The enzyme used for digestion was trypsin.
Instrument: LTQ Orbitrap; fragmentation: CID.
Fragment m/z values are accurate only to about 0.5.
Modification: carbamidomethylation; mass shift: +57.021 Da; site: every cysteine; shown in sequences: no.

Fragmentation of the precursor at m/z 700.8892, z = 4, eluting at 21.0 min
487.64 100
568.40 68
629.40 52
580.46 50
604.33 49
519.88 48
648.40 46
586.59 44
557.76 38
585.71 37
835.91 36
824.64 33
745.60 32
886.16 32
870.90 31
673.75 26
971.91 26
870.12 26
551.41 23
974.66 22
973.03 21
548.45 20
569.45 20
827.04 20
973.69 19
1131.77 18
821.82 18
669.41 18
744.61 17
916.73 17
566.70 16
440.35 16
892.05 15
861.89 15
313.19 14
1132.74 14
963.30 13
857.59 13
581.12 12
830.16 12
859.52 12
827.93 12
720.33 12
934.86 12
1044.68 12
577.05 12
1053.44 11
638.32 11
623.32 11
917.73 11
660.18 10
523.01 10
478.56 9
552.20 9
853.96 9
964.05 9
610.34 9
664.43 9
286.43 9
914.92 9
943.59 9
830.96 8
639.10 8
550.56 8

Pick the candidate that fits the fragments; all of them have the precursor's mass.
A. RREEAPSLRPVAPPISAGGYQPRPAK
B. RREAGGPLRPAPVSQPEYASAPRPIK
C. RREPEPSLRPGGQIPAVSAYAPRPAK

A, peptide RREEAPSLRPVAPPISAGGYQPRPAK. The counts of b and y ions that match are 28 for A, 10 for B and 15 for C.

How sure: 99%
Labelled peaks: b4++ 286.43, b2+ 313.19, b13+++ or y9++ 487.64, b14+++ 519.88, y10++ 523.01, b9++ 548.45, y5-H2O+ 550.56, b15+++ 557.76, y5+ 568.40, y5+ 13C 569.45, b16+++ 586.59, b17+++ 610.34, b18+++ 629.40, b19+++ 648.40, b15++ 835.91, y17++ 853.96, y7+ 859.52, b17++ 914.92, y8+ 916.73, y8+ 13C 917.73, b19++ 971.91, y9+ 973.69, y10+ 1044.68, b20++ 1053.44, y11+ 1131.77, y11+ 13C 1132.74